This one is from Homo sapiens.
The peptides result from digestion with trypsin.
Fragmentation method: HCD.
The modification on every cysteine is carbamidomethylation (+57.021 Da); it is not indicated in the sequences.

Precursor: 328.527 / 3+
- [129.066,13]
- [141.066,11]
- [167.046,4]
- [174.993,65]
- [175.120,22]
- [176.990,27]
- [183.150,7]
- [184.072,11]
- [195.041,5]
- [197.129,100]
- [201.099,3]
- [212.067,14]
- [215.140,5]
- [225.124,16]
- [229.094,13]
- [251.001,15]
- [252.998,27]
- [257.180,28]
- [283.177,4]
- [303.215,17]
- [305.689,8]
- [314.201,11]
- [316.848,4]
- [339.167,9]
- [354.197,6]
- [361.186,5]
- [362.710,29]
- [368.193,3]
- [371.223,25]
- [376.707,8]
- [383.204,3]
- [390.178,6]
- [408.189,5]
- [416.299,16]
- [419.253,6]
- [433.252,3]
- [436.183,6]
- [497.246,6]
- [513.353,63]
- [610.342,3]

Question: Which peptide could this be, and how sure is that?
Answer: ELNNPLKR (99%)

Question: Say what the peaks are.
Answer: 175.120: y1+; 303.215: y2+; 416.299: y3+; 513.353: y4+; 257.180: y4++; 314.201: y5++; 371.223: y6++; 305.689: y5-NH3++; 362.710: y6-NH3++; 419.253: y7-NH3++; 225.124: b2-H2O+; 339.167: b3-H2O+; 215.140: a2+; 201.099: int(NN-CO); 229.094: int(NN)

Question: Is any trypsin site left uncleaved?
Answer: Yes, 1: after K7.